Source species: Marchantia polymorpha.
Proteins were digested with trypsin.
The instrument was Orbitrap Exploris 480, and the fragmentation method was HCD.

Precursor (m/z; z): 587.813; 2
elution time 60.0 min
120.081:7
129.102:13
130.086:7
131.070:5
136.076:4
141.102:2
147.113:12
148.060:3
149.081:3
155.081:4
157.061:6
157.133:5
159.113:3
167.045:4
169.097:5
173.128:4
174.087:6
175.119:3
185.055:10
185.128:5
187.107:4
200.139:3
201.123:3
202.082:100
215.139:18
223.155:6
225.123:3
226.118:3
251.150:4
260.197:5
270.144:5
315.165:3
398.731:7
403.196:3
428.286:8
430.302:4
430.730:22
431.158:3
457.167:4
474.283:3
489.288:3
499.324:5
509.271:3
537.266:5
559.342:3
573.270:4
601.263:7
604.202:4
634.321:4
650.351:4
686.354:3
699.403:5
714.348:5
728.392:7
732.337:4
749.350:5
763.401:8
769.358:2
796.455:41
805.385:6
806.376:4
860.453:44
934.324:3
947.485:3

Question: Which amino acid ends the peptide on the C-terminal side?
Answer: Lysine (K).

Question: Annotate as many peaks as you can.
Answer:
y1 +K	147.11
y2 +L	260.20
y4 +GL	430.30
y5 +E	559.34
y7 +GM[+15.9949]	763.40
y8 +P	860.45
y8++	430.73
b2 +SN	202.08
b3 +I	315.17
y1-H2O	129.10
y1-NH3	130.09
y7-CH4SO	699.40
y8-CH4SO	796.46
y8-CH4SO++	398.73
b2-NH3	185.06
a2	174.09
int(PG)	155.08
int(PGM[+15.9949]E)	431.16
int(PGM[+15.9949]EGL)	601.26

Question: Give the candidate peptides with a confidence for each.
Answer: {"SNIPGM[+15.9949]EGLLK": 0.90}

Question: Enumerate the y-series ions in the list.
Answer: y1, y2, y4, y5, y7 and y8.